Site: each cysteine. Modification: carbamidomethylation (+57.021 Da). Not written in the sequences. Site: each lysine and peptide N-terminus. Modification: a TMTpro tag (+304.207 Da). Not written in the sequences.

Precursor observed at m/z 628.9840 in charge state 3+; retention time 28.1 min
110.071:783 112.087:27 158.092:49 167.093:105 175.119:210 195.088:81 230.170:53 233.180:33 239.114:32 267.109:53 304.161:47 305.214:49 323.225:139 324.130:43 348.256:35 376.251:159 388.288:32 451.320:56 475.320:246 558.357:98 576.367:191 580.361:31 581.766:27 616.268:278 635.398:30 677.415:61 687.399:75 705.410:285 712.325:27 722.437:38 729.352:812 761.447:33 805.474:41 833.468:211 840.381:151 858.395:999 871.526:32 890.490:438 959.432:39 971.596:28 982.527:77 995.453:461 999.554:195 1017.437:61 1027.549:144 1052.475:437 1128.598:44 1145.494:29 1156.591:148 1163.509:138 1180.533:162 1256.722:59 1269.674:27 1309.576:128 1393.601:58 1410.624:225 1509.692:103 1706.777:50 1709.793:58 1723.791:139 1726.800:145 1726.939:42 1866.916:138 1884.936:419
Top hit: AVTEQGHELS[Dehydrated]NEER
Conf.: low
Competing matches: AVTEQGHELSNE[Dehydrated]ER (very low)
Source protein: 14-3-3 protein beta/alpha (Ywhab, P35213)
Position in protein: 30-43
Interpreted peaks (best match): 110.071 immonium H, 112.087 immonium R-NH3, 158.092 y1-NH3, 167.093 int. GH-CO, 175.119 y1, 195.088 int. GH, 239.114 int. HE-CO, 267.109 int. HE, 304.161 y2, 305.214 intact tag, 324.130 int. GHE, 348.256 a1, 376.251 b1, 475.320 b2, 558.357 b3-H2O, 576.367 b3, 581.766 y10-H2O++, 616.268 y5, 677.415 a4, 687.399 b4-H2O, 705.410 b4, 712.325 y6-NH3, 729.352 y6, 805.474 a5, 833.468 b5, 840.381 y7-H2O, 858.395 y7, 890.490 b6, 995.453 y8, 999.554 a7, 1027.549 b7, 1052.475 y9, 1128.598 a8, 1156.591 b8, 1163.509 y10-NH3, 1180.533 y10, 1269.674 b9, 1309.576 y11, 1393.601 y12-NH3, 1410.624 y12, 1509.692 y13, 1884.936 parent

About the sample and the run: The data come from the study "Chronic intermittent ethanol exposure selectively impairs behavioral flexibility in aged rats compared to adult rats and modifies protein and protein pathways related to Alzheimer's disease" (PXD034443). The biological source of the sample is Rattus norvegicus. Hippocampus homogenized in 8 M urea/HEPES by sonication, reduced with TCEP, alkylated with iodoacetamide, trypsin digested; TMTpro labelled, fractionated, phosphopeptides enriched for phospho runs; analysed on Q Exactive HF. The proteins underwent trypsin digestion. The instrument used was Q Exactive HF.